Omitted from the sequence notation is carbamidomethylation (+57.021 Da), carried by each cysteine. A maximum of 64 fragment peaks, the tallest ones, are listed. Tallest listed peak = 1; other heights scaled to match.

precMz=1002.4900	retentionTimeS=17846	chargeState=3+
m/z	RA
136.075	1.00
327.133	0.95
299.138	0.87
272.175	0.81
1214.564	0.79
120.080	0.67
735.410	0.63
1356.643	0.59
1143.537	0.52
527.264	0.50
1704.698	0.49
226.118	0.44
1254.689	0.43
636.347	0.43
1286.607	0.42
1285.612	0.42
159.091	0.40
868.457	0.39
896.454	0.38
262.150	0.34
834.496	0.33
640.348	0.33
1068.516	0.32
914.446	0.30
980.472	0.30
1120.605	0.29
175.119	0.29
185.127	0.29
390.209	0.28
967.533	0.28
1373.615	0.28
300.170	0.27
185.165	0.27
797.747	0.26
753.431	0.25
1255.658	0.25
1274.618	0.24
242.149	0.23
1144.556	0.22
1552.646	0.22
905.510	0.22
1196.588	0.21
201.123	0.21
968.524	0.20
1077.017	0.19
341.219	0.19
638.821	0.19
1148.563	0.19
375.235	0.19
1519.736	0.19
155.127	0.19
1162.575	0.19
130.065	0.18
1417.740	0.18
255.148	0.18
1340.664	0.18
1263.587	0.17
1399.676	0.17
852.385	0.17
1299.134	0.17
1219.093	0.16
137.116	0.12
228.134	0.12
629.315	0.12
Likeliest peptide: YYIQNGIQSFMQNYSSIDVLLHQSR isolated at M+1, probability 0.70; YYIQN[Deamidated]GIQSFMQNYSSIDVLLHQSR, probability 0.10; YYIQ[Deamidated]NGIQSFMQNYSSIDVLLHQSR, probability 0.05
From protein: DNA-dependent protein kinase catalytic subunit (PRKDC, P78527)
Location: 3101-3125
Organism: Homo sapiens
Measured neutral mass: 3004.448 Da (M+1 peak)
Fragment ions under the best match:
* 120.080 = immonium F
* 136.075 = immonium Y
* 175.119 = y1
* 201.123 = int. SI
* 242.149 = int. IQ
* 262.150 = y2
* 299.138 = a2
* 327.133 = b2
* 390.209 = y3
* 527.264 = y4
* 640.348 = y5
* 753.431 = y6
* 834.496 = y7-H2O
* 967.533 = y8
* 980.472 = b8
* 1068.516 = y18-NH3++
* 1077.017 = y18++
* 1196.588 = b10-H2O
* 1214.564 = b10
* 1219.093 = y21++
* 1254.689 = y11
* 1274.618 = y22-NH3++
* 1299.134 = b22-H2O++
* 1417.740 = y12

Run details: The analysed material came from Homo sapiens. Recorded for this sample: material: cells. The protease here was trypsin. Fragmentation type: HCD.